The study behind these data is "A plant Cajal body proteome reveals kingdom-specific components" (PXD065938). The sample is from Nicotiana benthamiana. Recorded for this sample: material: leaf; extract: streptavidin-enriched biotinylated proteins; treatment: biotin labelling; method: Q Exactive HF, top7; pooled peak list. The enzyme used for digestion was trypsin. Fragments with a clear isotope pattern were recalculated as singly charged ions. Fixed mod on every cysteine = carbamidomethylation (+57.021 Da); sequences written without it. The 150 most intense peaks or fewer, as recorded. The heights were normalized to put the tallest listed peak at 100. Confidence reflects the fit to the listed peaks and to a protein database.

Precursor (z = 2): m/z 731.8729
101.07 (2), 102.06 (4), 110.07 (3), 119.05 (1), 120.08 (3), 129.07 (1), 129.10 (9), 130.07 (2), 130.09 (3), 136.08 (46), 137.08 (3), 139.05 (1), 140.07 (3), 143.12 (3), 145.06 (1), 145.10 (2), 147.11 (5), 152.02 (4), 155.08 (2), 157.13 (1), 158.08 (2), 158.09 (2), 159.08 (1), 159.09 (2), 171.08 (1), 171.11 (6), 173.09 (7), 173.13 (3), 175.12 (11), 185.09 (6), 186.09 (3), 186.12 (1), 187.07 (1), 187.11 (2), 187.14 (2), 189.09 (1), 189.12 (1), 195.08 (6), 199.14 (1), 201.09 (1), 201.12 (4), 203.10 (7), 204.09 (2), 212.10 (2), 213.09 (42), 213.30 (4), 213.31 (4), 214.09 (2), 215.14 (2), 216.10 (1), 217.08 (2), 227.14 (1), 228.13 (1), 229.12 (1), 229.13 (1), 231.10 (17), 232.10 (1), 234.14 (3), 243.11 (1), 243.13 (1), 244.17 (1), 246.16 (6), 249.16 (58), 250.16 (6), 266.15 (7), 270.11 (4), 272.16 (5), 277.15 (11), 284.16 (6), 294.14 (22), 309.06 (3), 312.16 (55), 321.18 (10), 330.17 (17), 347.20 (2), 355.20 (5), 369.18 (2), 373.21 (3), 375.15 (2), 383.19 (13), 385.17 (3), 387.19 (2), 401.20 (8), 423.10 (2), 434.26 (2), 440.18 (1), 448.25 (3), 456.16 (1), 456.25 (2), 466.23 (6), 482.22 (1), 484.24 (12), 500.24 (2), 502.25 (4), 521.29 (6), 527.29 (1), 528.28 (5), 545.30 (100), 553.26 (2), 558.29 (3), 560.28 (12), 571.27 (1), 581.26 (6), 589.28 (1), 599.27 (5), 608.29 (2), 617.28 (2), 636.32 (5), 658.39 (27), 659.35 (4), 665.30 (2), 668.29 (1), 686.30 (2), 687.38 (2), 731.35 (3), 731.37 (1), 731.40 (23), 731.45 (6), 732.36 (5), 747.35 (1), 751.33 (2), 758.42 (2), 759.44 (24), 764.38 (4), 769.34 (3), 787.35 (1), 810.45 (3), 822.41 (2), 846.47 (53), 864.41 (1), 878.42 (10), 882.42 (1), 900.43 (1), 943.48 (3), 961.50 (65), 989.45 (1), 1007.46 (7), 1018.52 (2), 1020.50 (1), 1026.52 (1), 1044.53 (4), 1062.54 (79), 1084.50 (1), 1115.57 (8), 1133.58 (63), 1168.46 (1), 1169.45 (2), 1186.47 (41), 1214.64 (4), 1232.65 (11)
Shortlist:
1. ETVATDSTLPTTAR (0.99)
Mods: none
Theoretical neutral mass: 1461.7311 Da
Error: +0.1 ppm
Explained intensity: 61%
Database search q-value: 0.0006
Residues the ladder does not order: E1-T2
Matched peaks: a1 102.06, int(VA-CO) 143.12, int(AT-CO) 145.10, int(AT-H2O) 155.08, y1-NH3 158.09, int(ST-H2O) 171.08, int(VA) 171.11, int(AT) 173.09, int(TV-CO) 173.13, y1 175.12, int(TL-CO) 187.14, int(ST) 189.09, int(TV) 201.12, a2 203.10, b2-H2O 213.09, b2-H2O isotope 214.09, int(TL) 215.14, int(TD) 217.08, y2-NH3 229.13, b2 231.10, b2 isotope 232.10, y2 246.16, int(TVA) 272.16, b3-H2O 312.16, b3 330.17, y3 347.20, a4 373.21, int(ATDS) 375.15, b4-H2O 383.19, int(VATD) 387.19, b4 401.20, y4 448.25, b5-H2O 484.24, b5 502.25, y5-H2O 527.29, y5-NH3 528.28, y5 545.30, y11-H2O++ 558.29, a6 589.28, b6-H2O 599.27, b6 617.28, y6 658.39, b7-H2O 686.30, y7 759.44, b8-H2O 787.35, y8 846.47, b9-H2O 900.43, y9-H2O 943.48, y9 961.50, y10-H2O 1044.53, y10 1062.54, y11-H2O 1115.57, y11 1133.58, y12-H2O 1214.64, y12 1232.65